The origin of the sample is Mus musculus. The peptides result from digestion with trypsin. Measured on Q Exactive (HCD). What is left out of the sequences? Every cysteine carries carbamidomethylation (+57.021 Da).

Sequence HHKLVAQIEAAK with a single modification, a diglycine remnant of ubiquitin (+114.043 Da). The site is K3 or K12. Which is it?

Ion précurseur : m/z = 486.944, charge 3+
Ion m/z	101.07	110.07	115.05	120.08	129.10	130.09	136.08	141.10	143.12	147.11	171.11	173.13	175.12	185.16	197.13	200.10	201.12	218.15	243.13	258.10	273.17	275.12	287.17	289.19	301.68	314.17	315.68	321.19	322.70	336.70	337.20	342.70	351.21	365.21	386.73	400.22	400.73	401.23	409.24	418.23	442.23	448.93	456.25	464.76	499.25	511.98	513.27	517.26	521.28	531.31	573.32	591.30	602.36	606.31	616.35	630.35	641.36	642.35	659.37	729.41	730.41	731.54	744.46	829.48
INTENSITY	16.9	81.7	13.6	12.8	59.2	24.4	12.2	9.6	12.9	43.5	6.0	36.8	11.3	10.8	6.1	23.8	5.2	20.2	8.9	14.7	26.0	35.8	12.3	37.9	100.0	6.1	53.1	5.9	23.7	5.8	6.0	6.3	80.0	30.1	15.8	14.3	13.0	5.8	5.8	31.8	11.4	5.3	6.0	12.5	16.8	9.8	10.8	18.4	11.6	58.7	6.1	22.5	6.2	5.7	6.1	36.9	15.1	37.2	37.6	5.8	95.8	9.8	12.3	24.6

What is seen for b4²⁺ at 315.68, y5 at 531.31 and y7 at 730.41 fits K3 and does not fit K12. The residue carrying it is K3: HHK[+114.0429]LVAQIEAAK.

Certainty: 0.99
Fragment annotation: y1 at 147.11 | y2 at 218.15 | y3 at 289.19 | y4 at 418.23 | y5 at 531.31 | y6 at 659.37 | y7 at 730.41 | y8 at 829.48 | b2 at 275.12 | b3 at 517.26 | b4 at 630.35 | b4²⁺ at 315.68 | b5 at 729.41 | b5²⁺ at 365.21 | b6²⁺ at 400.73 | b7²⁺ at 464.76 | y1-H2O at 129.10 | y1-NH3 at 130.09 | y2-NH3 at 201.12 | y4-H2O at 400.22 | y6-H2O at 641.36 | y6-NH3 at 642.35 | y6-H2O²⁺ at 321.19 | b3-H2O at 499.25 | b7-NH3²⁺ at 456.25 | internal VA-CO at 143.12 | internal VA at 171.11 | internal AQ at 200.10 | internal IE at 243.13 | internal IEA at 314.17 | internal AQIE at 442.23 | imm Q at 101.07 | imm H at 110.07